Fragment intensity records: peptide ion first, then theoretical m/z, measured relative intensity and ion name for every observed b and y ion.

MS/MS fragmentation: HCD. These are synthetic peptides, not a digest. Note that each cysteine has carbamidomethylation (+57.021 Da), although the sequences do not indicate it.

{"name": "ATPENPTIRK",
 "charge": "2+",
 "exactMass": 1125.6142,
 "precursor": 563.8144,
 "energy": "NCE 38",
 "peaks": [[147.113,3,"y1"],[173.092,15,"b2"],[303.214,6,"y2"],[307.703,6,"y5(2+)"],[364.724,5,"y6(2+)"],[416.298,3,"y3"],[429.246,2,"y7(2+)"],[477.772,41,"y8(2+)"],[517.346,9,"y4"],[528.296,3,"y9(2+)"],[614.398,100,"y5"],[728.441,89,"y6"],[857.484,53,"y7"],[954.537,75,"y8"]]}

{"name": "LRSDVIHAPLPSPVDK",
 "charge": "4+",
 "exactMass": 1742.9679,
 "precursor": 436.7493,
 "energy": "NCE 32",
 "peaks": [[147.113,13,"y1"],[181.108,3,"y3(2+)"],[229.634,14,"y4(2+)"],[262.140,35,"y2"],[321.676,8,"y6(2+)"],[361.208,12,"y3"],[411.235,78,"b7(2+)"],[446.754,100,"b8(2+)"],[458.261,47,"y4"],[472.251,15,"b4"],[495.280,40,"b9(2+)"],[545.293,12,"y5"],[551.822,60,"b10(2+)"],[571.320,16,"b5"],[642.346,8,"y6"],[684.404,33,"b6"],[821.463,6,"b7"],[892.500,11,"b8"]]}

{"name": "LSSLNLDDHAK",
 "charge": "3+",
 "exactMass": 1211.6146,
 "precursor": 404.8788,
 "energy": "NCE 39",
 "peaks": [[147.113,21,"y1"],[178.108,3,"y3(2+)"],[201.123,62,"b2"],[218.150,53,"y2"],[235.622,3,"y4(2+)"],[288.155,4,"b3"],[355.209,100,"y3"],[470.236,59,"y4"],[585.263,75,"y5"],[698.347,47,"y6"],[812.390,46,"y7"],[925.474,4,"y8"]]}

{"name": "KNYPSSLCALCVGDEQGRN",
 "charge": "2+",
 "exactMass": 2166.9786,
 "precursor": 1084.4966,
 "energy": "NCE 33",
 "peaks": [[243.145,36,"b2"],[289.162,4,"y2"],[346.183,21,"y3"],[406.208,100,"b3"],[474.242,46,"y4"],[503.261,7,"b4"],[603.284,99,"y5"],[677.325,7,"b6"],[718.311,17,"y6"],[775.333,96,"y7"],[790.409,17,"b7"],[874.401,54,"y8"],[881.896,39,"y16(2+)"],[950.440,9,"b8"],[963.428,24,"y17(2+)"],[1018.470,9,"b18(2+)"],[1020.449,6,"y18(2+)"],[1021.477,10,"b9"],[1034.432,83,"y9"],[1134.561,13,"b10"],[1147.516,46,"y10"],[1218.553,46,"y11"],[1378.584,44,"y12"],[1393.660,4,"b12"],[1491.668,9,"y13"]]}

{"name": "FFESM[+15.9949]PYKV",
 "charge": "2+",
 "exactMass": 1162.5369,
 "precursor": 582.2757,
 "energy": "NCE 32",
 "peaks": [[118.086,2,"y1"],[246.181,43,"y2"],[295.144,41,"b2"],[409.245,5,"y3"],[424.187,6,"b3"],[506.297,87,"y4"],[508.742,3,"y8(2+)"],[653.333,7,"y5"],[658.254,5,"b5"],[740.365,46,"y6"],[869.407,100,"y7"],[1016.476,43,"y8"]]}

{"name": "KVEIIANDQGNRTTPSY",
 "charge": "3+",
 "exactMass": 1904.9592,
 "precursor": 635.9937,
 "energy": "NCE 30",
 "peaks": [[182.081,70,"y1"],[228.171,6,"b2"],[269.113,22,"y2"],[357.213,11,"b3"],[366.166,100,"y3"],[442.248,4,"b8(2+)"],[467.214,6,"y4"],[470.297,17,"b4"],[512.246,3,"y9(2+)"],[583.381,26,"b5"],[654.419,14,"b6"],[669.860,8,"b12(2+)"],[720.384,14,"b13(2+)"],[770.908,73,"b14(2+)"],[838.405,5,"y7"],[862.950,32,"b16(2+)"],[883.488,11,"b8"],[895.427,27,"y8"],[1023.485,5,"y9"]]}